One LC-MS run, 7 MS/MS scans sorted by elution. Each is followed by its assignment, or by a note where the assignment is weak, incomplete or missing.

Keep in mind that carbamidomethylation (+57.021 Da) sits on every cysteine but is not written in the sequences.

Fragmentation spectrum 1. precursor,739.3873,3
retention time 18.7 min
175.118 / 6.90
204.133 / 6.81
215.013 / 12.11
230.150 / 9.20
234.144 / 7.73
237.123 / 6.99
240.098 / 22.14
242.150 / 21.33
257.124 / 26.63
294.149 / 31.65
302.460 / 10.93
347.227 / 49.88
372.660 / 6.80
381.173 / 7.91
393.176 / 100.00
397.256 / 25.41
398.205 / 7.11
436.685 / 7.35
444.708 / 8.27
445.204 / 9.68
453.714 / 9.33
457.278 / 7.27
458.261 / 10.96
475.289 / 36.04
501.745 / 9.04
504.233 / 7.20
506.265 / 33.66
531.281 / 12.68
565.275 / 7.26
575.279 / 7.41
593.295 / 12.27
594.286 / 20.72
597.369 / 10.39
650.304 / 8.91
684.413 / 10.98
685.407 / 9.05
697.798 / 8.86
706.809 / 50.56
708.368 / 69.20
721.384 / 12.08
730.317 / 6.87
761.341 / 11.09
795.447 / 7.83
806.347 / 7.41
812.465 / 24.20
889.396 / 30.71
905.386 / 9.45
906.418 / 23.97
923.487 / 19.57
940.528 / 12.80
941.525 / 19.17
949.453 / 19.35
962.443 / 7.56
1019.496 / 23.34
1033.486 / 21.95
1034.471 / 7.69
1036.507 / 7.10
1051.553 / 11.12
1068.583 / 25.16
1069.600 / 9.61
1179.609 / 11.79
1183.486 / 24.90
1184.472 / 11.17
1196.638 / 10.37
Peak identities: 397.256 y3 +HIK, 597.369 y5 +TV, 684.413 y6 +S, 812.465 y7 +Q, 940.528 y8 +Q, 1068.583 y9 +Q, 1196.638 y10 +Q, 257.124 b2 +QQ, 650.304 b5 +HQQ, 906.418 b7 +QQ, 453.714 b7++, 1019.496 b8 +L, 795.447 y7-NH3, 923.487 y8-NH3, 1051.553 y9-NH3, 1179.609 y10-NH3, 240.098 b2-NH3, 504.233 b4-H2O, 761.341 b6-NH3, 381.173 b6-NH3++, 889.396 b7-NH3, 444.708 b7-H2O++, 445.204 b7-NH3++, 501.745 b8-NH3++, 565.275 b9-H2O++, 941.525 y8 iso1
Call: QQHQQQQLQQQQSTVHIK at M+1
Reliability: almost certain
Cleavages seen: 10 of 17
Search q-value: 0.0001

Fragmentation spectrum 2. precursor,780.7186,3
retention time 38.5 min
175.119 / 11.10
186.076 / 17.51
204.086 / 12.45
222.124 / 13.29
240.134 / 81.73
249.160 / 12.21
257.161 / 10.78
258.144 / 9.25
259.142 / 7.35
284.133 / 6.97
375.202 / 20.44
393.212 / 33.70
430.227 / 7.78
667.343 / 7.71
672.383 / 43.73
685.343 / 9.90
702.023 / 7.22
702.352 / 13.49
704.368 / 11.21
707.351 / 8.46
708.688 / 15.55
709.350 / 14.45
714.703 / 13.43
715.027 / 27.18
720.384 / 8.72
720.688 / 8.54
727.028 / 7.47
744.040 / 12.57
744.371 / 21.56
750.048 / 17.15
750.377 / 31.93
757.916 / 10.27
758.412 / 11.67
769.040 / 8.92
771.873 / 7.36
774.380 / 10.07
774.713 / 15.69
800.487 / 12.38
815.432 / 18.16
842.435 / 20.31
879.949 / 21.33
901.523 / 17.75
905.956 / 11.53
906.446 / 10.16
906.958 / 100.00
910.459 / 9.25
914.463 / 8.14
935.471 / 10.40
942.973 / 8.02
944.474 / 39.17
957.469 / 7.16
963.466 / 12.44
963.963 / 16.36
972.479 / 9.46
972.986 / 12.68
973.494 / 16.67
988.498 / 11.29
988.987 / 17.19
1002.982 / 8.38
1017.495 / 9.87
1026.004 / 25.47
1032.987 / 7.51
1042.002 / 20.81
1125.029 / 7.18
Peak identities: -
Call: not identified

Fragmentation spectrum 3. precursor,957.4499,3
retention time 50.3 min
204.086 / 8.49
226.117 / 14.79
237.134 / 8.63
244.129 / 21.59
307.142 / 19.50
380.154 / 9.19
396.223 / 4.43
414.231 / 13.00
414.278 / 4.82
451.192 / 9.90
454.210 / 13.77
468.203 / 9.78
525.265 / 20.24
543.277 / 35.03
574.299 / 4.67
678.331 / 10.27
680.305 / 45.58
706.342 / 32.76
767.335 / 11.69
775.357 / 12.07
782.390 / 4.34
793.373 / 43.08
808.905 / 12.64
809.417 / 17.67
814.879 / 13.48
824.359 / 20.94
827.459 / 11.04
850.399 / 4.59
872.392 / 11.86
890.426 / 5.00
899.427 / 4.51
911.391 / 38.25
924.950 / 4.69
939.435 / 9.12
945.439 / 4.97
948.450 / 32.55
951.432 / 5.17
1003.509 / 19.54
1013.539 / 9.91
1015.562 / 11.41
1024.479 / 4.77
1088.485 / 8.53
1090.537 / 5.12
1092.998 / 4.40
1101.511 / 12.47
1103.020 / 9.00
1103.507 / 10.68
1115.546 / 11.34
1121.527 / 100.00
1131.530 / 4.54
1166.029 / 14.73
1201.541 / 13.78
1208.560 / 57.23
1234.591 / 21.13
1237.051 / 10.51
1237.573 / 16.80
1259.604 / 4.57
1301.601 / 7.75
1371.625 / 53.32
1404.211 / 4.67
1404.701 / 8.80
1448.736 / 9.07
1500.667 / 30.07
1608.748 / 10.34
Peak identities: 414.278 y4, 574.299 y5 +C, 782.390 y7 +AH, 945.439 y8 +Y, 1131.530 y9 +W, 1259.604 y11 +GA, 1166.029 y21++, 1201.541 y22++ +A, 1237.051 y23++ +A, 380.154 b5-NH3, 451.192 b6-NH3, 678.331 b9-NH3, 951.432 prec-NH3+++
Call: GPNGAAAGVGAQHSQCFGAWYAHCPGLK at M+1
Reliability: about even
Other contenders: GPN[Deamidated]GAAAGVGAQHSQCFGAWYAHCPGLK [about even]
A deamidated peptide is hard to tell from a heavier isotope of the unmodified one.
Protein: Pyruvate dehydrogenase E1 component subunit beta (A0A7M7G6J2)

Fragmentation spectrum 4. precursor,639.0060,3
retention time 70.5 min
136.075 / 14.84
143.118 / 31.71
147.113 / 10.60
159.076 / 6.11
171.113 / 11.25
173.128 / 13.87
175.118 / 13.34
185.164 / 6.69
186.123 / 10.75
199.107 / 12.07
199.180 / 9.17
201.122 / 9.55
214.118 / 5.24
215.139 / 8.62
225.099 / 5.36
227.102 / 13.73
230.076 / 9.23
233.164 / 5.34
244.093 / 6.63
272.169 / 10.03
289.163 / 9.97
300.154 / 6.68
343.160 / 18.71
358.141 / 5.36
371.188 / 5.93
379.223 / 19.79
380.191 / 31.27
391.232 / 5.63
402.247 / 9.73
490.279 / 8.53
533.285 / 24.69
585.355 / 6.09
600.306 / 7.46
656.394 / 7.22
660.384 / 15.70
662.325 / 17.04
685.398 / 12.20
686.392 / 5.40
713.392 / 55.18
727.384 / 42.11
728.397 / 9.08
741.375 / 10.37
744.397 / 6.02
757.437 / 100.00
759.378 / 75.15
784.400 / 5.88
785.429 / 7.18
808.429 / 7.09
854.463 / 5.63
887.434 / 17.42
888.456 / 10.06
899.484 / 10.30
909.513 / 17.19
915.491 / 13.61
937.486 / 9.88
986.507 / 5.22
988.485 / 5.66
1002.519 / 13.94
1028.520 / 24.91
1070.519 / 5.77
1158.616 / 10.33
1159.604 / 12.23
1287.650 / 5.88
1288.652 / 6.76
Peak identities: 147.113 y1 +K, 915.491 y7, 1002.519 y8 +S, 1158.616 y10 +GV, 1287.650 y11 +E, 171.113 b2 +AV, 143.118 a2, 1288.652 y11 iso1
Call: AVNDLLEGVSPEWEVKK at M+2
Reliability: more likely than not
Other contenders: AVN[Deamidated]DLLEGVSPEWEVKK at M+1 [less likely]
A deamidated peptide is hard to tell from a heavier isotope of the unmodified one.

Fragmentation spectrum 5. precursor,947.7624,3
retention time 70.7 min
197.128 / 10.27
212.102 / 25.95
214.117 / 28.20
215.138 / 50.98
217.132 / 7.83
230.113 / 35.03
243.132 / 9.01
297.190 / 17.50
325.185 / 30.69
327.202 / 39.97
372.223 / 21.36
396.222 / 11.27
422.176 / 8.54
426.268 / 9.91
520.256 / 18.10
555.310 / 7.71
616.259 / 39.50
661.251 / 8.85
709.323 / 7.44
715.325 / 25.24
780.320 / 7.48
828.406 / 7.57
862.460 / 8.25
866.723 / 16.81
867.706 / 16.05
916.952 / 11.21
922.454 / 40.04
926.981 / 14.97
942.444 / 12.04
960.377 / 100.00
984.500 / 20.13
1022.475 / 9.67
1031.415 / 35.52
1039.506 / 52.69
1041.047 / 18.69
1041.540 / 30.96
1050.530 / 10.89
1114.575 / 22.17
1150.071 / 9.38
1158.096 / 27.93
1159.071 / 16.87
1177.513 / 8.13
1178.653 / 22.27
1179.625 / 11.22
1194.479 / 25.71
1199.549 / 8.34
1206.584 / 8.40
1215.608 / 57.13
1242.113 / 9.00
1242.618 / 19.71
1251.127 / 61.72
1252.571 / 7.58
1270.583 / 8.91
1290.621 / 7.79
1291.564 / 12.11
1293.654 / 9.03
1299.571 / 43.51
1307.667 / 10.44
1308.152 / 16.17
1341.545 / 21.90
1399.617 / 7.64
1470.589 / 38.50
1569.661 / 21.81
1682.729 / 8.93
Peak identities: 422.176 y3 +CSR, 616.259 y5 +GH, 715.325 y6 +V, 828.406 y7 +L, 942.444 y8 +N, 1039.506 y9 +P, 520.256 y9++, 1199.549 y10 +C, 1177.513 y19++, 1299.571 y21++ +PF, 243.132 b2 +EI, 1270.583 b10, 1022.475 y9-NH3, 1252.571 b10-H2O, 215.138 a2, 325.185 int. PNL, 327.202 int. NLV
Call: EIPFAFRDYMQENCPNLVGHCSR at M+1
Reliability: highly likely
Cleavages seen: 10 of 22
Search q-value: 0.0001

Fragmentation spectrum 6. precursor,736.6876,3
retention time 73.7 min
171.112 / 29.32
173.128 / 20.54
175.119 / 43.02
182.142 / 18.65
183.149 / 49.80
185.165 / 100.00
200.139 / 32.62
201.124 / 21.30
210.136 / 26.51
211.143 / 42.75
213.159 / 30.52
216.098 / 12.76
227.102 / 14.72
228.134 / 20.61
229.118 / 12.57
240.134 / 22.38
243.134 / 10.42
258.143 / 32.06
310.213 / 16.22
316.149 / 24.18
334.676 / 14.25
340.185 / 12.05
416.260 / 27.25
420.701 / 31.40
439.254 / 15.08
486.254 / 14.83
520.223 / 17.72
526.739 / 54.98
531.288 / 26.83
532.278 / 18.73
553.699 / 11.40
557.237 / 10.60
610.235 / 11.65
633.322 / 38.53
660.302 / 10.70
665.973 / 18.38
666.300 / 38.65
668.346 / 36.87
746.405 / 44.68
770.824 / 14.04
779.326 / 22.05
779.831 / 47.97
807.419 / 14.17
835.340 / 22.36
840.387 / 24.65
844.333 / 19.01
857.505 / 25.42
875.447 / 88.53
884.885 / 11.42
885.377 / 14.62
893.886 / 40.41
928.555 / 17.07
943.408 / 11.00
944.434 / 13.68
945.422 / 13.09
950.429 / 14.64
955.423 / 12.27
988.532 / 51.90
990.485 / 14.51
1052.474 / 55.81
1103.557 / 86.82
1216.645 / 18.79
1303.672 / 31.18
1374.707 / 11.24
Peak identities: 175.119 y1 +R, 416.260 y3 +LQ, 531.288 y4 +D, 668.346 y5 +H, 334.676 y5++, 840.387 y7 +GD, 420.701 y7++, 955.423 y8 +D, 1052.474 y9 +P, 526.739 y9++, 779.326 y13++, 665.973 y17+++, 213.159 b2 +IV, 310.213 b3 +P, 835.340 y14-NH3++, 944.434 b17-H2O++, 185.165 a2, 439.254 int. PIVE
Call: IVPIVEPEILPDGDHDLQR, carrying an iron(III) ion in place of three protons (+52.911 Da) at an undetermined site
Reliability: highly likely
Protein: Fructose-bisphosphate aldolase (100118253, A0A7M7Q3V4)

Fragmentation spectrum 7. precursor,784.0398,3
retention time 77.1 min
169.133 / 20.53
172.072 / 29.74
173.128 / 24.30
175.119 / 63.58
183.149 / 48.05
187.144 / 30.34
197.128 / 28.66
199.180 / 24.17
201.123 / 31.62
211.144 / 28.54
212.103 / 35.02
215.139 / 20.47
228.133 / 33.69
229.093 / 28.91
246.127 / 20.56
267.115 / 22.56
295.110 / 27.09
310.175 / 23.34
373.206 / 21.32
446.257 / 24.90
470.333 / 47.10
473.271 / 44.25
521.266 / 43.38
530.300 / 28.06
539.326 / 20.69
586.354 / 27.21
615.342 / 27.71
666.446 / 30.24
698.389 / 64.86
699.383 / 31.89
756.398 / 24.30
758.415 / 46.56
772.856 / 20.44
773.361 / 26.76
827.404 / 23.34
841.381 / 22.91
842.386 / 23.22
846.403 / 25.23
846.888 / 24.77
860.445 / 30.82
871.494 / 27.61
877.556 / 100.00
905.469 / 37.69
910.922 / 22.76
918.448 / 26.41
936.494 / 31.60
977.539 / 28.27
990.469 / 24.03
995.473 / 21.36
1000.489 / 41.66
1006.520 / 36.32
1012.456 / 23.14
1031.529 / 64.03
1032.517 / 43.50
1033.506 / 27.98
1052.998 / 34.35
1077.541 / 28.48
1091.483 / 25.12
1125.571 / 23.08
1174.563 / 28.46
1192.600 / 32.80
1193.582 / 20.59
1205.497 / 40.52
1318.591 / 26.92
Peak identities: 175.119 y1 +R, 530.300 y4 +LQN, 758.415 y6 +DI, 871.494 y7 +L, 1031.529 y8 +C, 295.110 b2 +M[Oxidation]F, 1091.483 b9, 1205.497 b11 +GG, 1318.591 b12 +I, 267.115 a2
Call: M[Oxidation]FHPNVYADGGICLDILQNR at M+1
Reliability: highly likely
Cleavages seen: 8 of 19
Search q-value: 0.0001

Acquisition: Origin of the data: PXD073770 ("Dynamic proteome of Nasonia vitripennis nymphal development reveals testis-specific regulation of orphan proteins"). In terms of species, the sample is from Nasonia vitripennis. Enzyme: trypsin. Measured on Q Exactive HF.